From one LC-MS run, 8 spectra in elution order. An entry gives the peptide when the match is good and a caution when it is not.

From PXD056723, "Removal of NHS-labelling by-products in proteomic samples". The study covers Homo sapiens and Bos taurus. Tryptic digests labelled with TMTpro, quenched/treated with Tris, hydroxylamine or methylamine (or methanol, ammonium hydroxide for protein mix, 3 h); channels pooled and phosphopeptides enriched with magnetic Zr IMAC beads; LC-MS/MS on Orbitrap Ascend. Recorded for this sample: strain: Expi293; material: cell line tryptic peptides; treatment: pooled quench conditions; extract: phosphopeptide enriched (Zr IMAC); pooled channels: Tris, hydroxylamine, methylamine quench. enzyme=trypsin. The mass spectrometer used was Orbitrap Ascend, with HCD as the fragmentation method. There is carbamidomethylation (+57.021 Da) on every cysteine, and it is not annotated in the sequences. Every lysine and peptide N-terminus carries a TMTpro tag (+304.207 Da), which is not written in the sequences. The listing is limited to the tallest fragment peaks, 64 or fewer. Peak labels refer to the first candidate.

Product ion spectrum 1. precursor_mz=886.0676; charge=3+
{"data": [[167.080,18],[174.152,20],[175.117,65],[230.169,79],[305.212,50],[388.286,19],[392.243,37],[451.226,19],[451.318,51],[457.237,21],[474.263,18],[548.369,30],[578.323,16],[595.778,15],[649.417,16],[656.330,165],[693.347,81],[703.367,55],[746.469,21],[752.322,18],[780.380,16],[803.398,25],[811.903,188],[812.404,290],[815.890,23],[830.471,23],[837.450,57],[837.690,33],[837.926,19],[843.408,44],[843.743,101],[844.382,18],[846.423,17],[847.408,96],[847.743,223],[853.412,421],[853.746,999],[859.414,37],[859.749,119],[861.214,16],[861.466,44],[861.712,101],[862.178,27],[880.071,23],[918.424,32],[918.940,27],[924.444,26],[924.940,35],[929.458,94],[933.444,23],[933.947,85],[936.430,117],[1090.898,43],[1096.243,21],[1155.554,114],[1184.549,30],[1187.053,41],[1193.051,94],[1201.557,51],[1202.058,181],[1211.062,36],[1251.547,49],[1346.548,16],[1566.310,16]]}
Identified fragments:
mz,ion
853.746,precursor-H3PO4+++ isotope
853.412,precursor-H3PO4+++
812.404,y15++ isotope
811.903,y15++
656.330,y12++
936.430,b6-H3PO4
1155.554,y11
929.458,y9
693.347,b3
175.117,y1
703.367,y7
305.212,cleaved tag
392.243,b1
803.398,y15-NH3++
933.444,y18-H3PO4++
880.071,precursor-H2O+++
457.237,y4-NH3
474.263,y4
780.380,b4
578.323,b2
Candidates:
1. SWDSSS(ph)PVDRPEPEAASPTTR (prob. 90%)
2. SWDSS(ph)SPVDRPEPEAASPTTR (prob. 5%)
The doubt is over which residue is modified.

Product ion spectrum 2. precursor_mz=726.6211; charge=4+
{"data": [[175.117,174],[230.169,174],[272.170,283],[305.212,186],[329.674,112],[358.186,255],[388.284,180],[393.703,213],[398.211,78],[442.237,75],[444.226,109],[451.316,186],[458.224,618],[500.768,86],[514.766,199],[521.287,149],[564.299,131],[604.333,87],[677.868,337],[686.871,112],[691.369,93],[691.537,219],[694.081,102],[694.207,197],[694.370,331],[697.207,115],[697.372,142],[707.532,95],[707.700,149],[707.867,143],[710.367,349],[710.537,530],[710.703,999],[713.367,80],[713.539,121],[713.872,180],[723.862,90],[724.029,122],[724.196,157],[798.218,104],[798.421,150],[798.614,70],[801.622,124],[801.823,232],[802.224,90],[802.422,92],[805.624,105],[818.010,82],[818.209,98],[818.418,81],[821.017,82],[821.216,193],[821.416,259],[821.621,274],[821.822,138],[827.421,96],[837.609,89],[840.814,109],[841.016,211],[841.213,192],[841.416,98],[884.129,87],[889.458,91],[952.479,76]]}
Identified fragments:
mz,ion
458.224,b6++
272.170,y2
358.186,b4++
393.703,b5++
514.766,b7++
305.212,cleaved tag
175.117,y1
521.287,b2
564.299,b8++
329.674,b3++
442.237,y4-H3PO4
Candidates:
1. TDHGAEIVYKSPVVSGDTS(ph)PR (prob. 50%)
2. TDHGAEIVY(ph)KSPVVSGDTSPR (prob. 20%)
3. TDHGAEIVYKS(ph)PVVSGDTSPR (prob. 10%)
4. TDHGAEIVYKSPVVS(ph)GDTSPR (prob. 5%)
The doubt is over which residue is modified.

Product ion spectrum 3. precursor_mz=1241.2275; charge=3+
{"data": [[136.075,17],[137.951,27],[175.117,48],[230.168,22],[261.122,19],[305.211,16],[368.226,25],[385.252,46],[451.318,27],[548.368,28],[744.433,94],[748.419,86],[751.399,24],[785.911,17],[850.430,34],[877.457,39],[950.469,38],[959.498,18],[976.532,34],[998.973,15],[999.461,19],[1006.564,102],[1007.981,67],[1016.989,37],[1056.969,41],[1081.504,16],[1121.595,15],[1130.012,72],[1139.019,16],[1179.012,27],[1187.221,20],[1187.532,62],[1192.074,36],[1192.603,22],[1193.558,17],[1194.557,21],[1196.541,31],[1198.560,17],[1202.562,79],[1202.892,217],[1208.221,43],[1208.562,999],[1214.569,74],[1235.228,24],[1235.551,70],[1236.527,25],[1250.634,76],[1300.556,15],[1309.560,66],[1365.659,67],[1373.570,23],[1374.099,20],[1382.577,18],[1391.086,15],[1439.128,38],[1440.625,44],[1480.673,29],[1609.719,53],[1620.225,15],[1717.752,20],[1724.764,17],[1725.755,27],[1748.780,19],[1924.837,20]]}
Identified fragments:
mz,ion
1208.562,precursor-H3PO4+++
1006.564,y8
744.433,y6
748.419,b4
1250.634,y10
1130.012,b19-H3PO4++
1235.551,precursor-NH3+++
1365.659,y11
1007.981,b17-H3PO4++
1309.560,b22-H3PO4++
1187.532,b20-H3PO4++
1609.719,y13
175.117,y1
385.252,y3
1440.625,b24-H3PO4++
1056.969,b17++
877.457,b5
950.469,b16-H3PO4++
850.430,b14-H3PO4++
976.532,b6
1480.673,y12
1179.012,b19++
1725.755,y14 isotope
368.226,y3-NH3
1236.527,b20++
751.399,b12++
1235.228,precursor-H2O+++
1373.570,y24++
1374.099,y25-H3PO4++
1717.752,b28++
1924.837,y16
999.461,b16++
261.122,PY internal
959.498,b6-NH3
1724.764,y14
136.075,immonium Y
785.911,b13-H3PO4++
305.211,cleaved tag
1620.225,b27-H3PO4++
1391.086,b23-H3PO4++
1121.595,y9
Candidates:
1. ARTDEVPAGGSRS(ph)EAEDEDDEDYVPYVPLR (prob. 85%)
2. ARTDEVPAGGS(ph)RSEAEDEDDEDYVPYVPLR (prob. 15%)
The doubt is over which residue is modified.

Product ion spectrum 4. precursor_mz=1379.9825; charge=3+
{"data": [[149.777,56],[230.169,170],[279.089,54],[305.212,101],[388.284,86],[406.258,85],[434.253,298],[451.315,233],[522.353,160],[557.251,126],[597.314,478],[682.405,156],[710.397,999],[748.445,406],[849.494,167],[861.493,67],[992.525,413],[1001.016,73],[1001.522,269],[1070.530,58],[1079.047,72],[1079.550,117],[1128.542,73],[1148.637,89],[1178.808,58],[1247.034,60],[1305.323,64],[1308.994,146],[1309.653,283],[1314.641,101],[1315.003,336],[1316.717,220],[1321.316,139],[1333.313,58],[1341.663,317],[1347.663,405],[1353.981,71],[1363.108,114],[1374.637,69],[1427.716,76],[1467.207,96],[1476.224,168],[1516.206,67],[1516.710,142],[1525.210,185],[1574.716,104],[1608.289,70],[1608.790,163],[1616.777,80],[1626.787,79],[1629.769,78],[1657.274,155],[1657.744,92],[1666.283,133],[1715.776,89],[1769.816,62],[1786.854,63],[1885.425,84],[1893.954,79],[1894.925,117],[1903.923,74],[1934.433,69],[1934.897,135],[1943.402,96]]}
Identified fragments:
mz,ion
710.397,b3
597.314,b2
992.525,b6
748.445,y4
434.253,b1
451.315,y1
1316.717,y10
849.494,y5
522.353,y2
682.405,a3
1079.550,y18-H3PO4++ isotope
305.212,cleaved tag
1657.744,y28-NH3++
1148.637,y8
406.258,a1
1001.016,y16++
1079.047,y18-H3PO4++
Candidates:
1. EYIPGQPPLS(ph)QSSDSS(ph)PTRNSEPAGLETPEAK (prob. 25%)
2. EYIPGQPPLSQSS(ph)DSS(ph)PTRNSEPAGLETPEAK (prob. 20%)
3. EYIPGQPPLSQS(ph)SDSS(ph)PTRNSEPAGLETPEAK (prob. 20%)
4. EYIPGQPPLS(ph)QSSDS(ph)SPTRNSEPAGLETPEAK (prob. 5%)
The doubt is over which residue is modified.

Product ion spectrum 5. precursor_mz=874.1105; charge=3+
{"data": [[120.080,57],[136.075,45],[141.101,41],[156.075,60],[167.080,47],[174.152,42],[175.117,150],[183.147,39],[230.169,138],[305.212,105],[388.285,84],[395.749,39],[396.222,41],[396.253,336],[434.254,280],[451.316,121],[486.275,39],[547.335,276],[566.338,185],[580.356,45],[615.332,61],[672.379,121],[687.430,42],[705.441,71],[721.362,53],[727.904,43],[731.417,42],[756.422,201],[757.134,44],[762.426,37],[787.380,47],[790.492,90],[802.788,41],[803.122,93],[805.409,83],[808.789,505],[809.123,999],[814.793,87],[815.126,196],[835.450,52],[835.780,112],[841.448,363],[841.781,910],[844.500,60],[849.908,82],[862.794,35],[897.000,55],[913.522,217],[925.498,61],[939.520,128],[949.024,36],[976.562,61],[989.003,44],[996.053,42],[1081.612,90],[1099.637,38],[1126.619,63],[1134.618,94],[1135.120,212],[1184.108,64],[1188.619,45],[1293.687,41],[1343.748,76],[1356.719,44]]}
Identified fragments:
mz,ion
841.781,precursor-H3PO4+++ isotope
841.448,precursor-H3PO4+++
396.253,y4++
434.254,b1
547.335,b2
913.522,b6-H3PO4
756.422,y12-H3PO4++
566.338,y8-H3PO4++
175.117,y1
672.379,y10-H3PO4++
305.212,cleaved tag
1081.612,b8-H3PO4
805.409,y12++
1343.748,y10-H3PO4
615.332,y8++
844.500,b5
721.362,y10++
731.417,b4
1293.687,b10-H3PO4
Candidates:
1. ELPSLS(ph)PAPDTGLS(ph)PSKR (prob. 90%)
2. ELPSLS(ph)PAPDT(ph)GLSPSKR (prob. 10%)
The doubt is over which residue is modified.

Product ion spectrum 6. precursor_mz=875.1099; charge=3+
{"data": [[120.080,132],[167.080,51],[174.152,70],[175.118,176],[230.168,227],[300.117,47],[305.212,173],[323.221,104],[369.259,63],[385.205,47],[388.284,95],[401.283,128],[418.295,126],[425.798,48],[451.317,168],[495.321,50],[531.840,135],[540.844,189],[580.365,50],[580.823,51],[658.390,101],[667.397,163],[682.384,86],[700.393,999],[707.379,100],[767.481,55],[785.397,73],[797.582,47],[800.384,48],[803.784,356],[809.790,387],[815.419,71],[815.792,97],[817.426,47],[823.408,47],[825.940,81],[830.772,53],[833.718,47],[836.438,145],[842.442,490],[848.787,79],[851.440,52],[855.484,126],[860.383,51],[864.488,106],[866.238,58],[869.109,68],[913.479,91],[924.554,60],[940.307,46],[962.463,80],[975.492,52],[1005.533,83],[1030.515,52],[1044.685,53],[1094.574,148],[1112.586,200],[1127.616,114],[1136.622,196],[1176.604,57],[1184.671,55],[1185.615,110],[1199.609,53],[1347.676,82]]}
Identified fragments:
mz,ion
700.393,y6
842.442,precursor-H3PO4+++
1112.586,y10
175.118,y1
305.212,cleaved tag
1094.574,y10-H2O
531.840,b4-H3PO4++
401.283,y3
418.295,b1
707.379,b7-H3PO4++
913.479,b11-H3PO4++
682.384,y6-H2O
962.463,b11++
815.419,y7
869.109,precursor-H2O+++
580.823,b4++
580.365,b5-H3PO4++
425.798,b2++
300.117,SDP internal
Candidates:
1. IKT(ph)EPSS(ph)PLSDPSDIIR (prob. 45%)
2. IKT(ph)EPS(ph)SPLSDPSDIIR (prob. 35%)
3. IKTEPS(ph)S(ph)PLSDPSDIIR (prob. 10%)
4. IKTEPSS(ph)PLS(ph)DPSDIIR (prob. 5%)
The doubt is over which residue is modified.

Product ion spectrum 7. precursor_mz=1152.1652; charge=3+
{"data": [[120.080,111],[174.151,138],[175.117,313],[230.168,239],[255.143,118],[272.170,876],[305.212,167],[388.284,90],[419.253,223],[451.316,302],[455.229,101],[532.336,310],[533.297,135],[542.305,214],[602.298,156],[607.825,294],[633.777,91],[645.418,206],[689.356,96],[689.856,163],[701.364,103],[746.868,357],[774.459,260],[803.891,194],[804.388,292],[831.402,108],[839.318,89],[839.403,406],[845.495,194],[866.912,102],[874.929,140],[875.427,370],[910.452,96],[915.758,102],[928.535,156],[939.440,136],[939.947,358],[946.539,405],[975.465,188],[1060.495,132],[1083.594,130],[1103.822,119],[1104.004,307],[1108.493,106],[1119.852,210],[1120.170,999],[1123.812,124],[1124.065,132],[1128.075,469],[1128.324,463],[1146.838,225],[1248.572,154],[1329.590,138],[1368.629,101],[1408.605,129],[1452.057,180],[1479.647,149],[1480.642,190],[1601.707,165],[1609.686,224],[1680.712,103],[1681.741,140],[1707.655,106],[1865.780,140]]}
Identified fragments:
mz,ion
272.170,y2
839.403,b12++
946.539,b6
746.868,b10++
175.117,y1
532.336,b2
607.825,b8++
804.388,b11++ isotope
774.459,b4
419.253,b1
542.305,b7++
645.418,b3
803.891,b11++
845.495,b5
1480.642,y13-H3PO4 isotope
305.212,cleaved tag
928.535,b6-H2O
602.298,y5-H3PO4
1248.572,y11-H3PO4
1479.647,y13-H3PO4
874.929,b13++
939.440,b14++
533.297,b7-H2O++
1060.495,y9-H3PO4
1083.594,b7
1408.605,y12-H3PO4
255.143,y2-NH3
120.080,immonium F
701.364,y6-H3PO4
455.229,y4-H3PO4
689.356,b9++
Candidates:
1. NIIEATHMYDNAAEACSTTEEVFNS(ph)PR (prob. 99%)

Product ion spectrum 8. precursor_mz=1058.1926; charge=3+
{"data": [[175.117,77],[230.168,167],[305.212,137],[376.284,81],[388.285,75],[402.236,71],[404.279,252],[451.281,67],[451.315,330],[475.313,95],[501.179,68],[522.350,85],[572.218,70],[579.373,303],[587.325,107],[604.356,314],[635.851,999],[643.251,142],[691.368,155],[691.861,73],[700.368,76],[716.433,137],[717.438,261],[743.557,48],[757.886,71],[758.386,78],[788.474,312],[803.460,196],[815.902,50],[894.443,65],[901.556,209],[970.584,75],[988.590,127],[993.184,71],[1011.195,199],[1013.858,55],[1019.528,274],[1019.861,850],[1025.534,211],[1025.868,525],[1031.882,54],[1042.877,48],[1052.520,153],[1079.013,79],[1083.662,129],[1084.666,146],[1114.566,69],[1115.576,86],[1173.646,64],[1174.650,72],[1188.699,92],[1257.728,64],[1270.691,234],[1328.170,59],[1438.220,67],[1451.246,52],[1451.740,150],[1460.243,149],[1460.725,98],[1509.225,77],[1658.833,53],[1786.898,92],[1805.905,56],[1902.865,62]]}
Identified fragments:
mz,ion
635.851,y10++
1025.868,precursor-H3PO4+++ isotope
451.315,y1
604.356,b3
788.474,b5
579.373,y3
717.438,b4
404.279,b1
1270.691,y10
1025.534,precursor-H3PO4+++
901.556,b6
803.460,y5
691.368,y11-H2O++
1052.520,precursor-NH3+++
1084.666,b8-H2O isotope
305.212,cleaved tag
716.433,y4
1083.662,b8-H2O
988.590,b7
587.325,y9++
475.313,b2
1188.699,b9
522.350,y2
376.284,a1
758.386,y12++ isotope
700.368,y11++
970.584,b7-H2O
691.861,y11-NH3++
1174.650,y9 isotope
402.236,y5++
757.886,y12++
1173.646,y9
1257.728,b10-H3PO4
1902.865,b15
Candidates:
1. VAELALSLSS(ph)TSDDEPPSSVSHGAK (prob. 55%)
2. VAELALSLSSTS(ph)DDEPPSSVSHGAK (prob. 30%)
3. VAELALSLSST(ph)SDDEPPSSVSHGAK (prob. 10%)
4. VAELALSLS(ph)STSDDEPPSSVSHGAK (prob. 5%)
The doubt is over which residue is modified.